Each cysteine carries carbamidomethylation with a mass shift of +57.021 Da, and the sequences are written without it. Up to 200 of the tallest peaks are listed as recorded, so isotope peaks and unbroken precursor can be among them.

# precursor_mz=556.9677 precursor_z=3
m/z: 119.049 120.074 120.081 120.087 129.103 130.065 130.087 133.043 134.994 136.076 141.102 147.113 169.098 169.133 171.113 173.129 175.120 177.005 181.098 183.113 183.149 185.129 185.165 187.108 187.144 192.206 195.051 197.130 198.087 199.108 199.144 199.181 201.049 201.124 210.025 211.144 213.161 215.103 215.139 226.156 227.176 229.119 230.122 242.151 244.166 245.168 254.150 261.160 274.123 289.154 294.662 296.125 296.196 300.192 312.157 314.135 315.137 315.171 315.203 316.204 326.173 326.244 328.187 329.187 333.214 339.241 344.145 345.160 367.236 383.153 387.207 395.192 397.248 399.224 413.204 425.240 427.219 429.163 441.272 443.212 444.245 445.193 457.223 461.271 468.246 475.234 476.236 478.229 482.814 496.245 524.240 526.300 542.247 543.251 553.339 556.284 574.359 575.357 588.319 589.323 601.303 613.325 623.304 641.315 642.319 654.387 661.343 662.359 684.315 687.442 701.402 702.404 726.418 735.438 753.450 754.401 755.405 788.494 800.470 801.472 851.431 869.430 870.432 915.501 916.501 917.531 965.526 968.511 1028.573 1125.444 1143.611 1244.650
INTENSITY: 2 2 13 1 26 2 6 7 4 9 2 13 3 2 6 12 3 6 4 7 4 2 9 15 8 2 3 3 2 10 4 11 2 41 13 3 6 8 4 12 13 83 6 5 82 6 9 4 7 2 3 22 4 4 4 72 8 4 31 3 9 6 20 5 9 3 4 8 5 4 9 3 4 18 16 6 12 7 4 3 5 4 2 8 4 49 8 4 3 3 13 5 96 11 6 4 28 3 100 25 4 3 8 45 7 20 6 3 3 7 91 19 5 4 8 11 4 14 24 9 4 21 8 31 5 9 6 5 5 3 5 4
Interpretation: VEVPTDIDVILCAPK
Certainty: 99%
Elemental formula: C74H125N17O24S | Theoretical neutral mass: 1667.8804 Da | Mass error: +0.5 ppm | Source protein: Ketol-acid reductoisomerase, mitochondrial (FUG_LOCUS35183, A0A4E9E472) | Position in protein: 206-220 | Measured neutral mass: 1667.881 Da | Order taken from the database: V1-E2
Peak annotations: y1-H2O (129.10), y1-NH3 (130.09), immonium C(cam) (133.04), int. AP-CO (141.10), y1 (147.11), int. AP (169.10), int. VP-CO (169.13), int. PT-CO (171.11), int. PT-H2O (181.10), int. VI-CO (185.17), int. DV-CO (187.11), int. VP (197.13), int. PT (199.11), int. IL-CO (199.18), a2 (201.12), int. VI (213.16), int. DV (215.10), y2-H2O (226.16), int. IL (227.18), b2 (229.12), b2 13C (230.12), y2 (244.17), y2 13C (245.17), int. LC (274.12), y5^2 (294.66), int. PTD-H2O (296.13), a3 (300.19), int. PTD (314.14), int. PTD 13C (315.14), y3 (315.20), y3 13C (316.20), int. EVP (326.17), int. VIL (326.24), b3 (328.19), int. DID (344.15), int. LCA (345.16), int. ILC (387.21), a4 (397.25), int. VPTD (413.20), b4 (425.24), int. EVPT (427.22), int. IDVI (441.27), int. DIDV (443.21), int. TDID (445.19), y4-H2O (457.22), y4 (475.23), y4 13C (476.24), int. PTDID (542.25), int. PTDID 13C (543.25), y5 (588.32), y5 13C (589.32), a6 (613.33), b6-H2O (623.30), b6 (641.32), b6 13C (642.32), y12-H2O^2 (662.36), y6 (701.40), y6 13C (702.40), b7 (754.40), b7 13C (755.41), y7 (800.47), y7 13C (801.47), b8 (869.43), b8 13C (870.43), y8 (915.50), y8 13C (916.50), y9 (1028.57), y10 (1143.61), y11 (1244.65)
Further peaks fit a co-eluting peptide: SIKPLDVETIIQSVK, charge 3, m/z 557.33; its peaks: y3 (333.21), y4 (461.27), y5 (574.36), b6 (654.39), y6 (687.44), b7 (753.45), y7 (788.49), y8 (917.53)

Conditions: Taxonomy: Fusarium graminearum. The sample: extract: stress granule-enriched fraction. The protease used was trypsin. Data acquired on Q Exactive.